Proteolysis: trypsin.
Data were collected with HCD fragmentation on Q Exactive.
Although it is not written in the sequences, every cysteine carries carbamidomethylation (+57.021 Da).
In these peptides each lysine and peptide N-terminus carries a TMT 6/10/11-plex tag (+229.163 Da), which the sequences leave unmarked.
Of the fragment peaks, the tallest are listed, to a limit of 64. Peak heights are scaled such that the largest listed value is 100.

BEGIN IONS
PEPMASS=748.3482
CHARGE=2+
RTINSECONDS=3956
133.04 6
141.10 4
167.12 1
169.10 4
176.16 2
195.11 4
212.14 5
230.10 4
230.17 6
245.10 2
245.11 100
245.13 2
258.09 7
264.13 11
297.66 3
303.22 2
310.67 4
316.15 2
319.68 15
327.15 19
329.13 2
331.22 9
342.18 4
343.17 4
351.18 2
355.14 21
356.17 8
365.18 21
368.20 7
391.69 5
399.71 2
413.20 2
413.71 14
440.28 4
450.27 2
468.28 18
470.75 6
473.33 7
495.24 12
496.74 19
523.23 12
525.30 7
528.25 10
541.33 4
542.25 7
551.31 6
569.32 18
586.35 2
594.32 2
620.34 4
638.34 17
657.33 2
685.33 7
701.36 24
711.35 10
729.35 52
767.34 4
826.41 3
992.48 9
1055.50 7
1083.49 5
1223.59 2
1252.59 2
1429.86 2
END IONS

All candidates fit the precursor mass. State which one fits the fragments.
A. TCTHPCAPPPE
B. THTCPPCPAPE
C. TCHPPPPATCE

B, sequence THTCPPCPAPE.

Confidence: 99%
Fragment ions: y2+ (245.11), y3+ (316.15), y4+ (413.20), y7+ (767.34), b1+ (331.22), b2+ (468.28), b3+ (569.32), b4+ (729.35), b5+ (826.41), b5++ (413.71), b7+ (1083.49), b7++ (542.25), b2-H2O+ (450.27), b3-H2O+ (551.31), b4-H2O+ (711.35), a1+ (303.22), a2+ (440.28), a3+ (541.33), a4+ (701.36), a7+ (1055.50), PA-CO internal (141.10), PP-CO internal (167.12), PA internal (169.10), PP internal (195.11), CP-CO internal (230.10), CP internal (258.09), CPA internal (329.13), CPP internal (355.14), PPCPA internal (523.23), imm(C(cam)) (133.04), cleaved tag (230.17)